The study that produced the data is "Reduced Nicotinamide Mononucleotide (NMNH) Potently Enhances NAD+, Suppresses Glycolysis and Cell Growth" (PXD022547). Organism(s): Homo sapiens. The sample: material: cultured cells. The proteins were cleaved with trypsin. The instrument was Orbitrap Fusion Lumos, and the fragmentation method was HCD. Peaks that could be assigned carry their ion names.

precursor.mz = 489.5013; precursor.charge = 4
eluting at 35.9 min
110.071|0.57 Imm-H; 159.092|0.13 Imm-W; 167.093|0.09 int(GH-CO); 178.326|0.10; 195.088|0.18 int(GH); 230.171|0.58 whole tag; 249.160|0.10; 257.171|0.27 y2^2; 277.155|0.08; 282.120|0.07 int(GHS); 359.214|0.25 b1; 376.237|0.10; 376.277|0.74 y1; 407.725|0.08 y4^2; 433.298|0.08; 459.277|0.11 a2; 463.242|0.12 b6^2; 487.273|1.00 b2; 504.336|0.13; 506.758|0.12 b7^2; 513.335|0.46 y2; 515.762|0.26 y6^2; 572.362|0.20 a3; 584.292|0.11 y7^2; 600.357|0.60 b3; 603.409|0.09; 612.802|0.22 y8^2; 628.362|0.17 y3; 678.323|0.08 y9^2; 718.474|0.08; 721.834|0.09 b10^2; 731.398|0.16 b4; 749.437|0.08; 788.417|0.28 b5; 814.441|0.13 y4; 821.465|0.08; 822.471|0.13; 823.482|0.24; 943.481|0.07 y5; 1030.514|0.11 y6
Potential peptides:
1) (+229.16)-EQLMGHSEWDHK(+229.16): firm, 99%
Mods: a TMT 6/10/11-plex tag on the N-terminus and a TMT 6/10/11-plex tag on K12
Theoretical neutral mass: 1953.9773 Da
Bond coverage: 11 of 11
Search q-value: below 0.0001
Species: Homo sapiens
Stretches of unproven order: none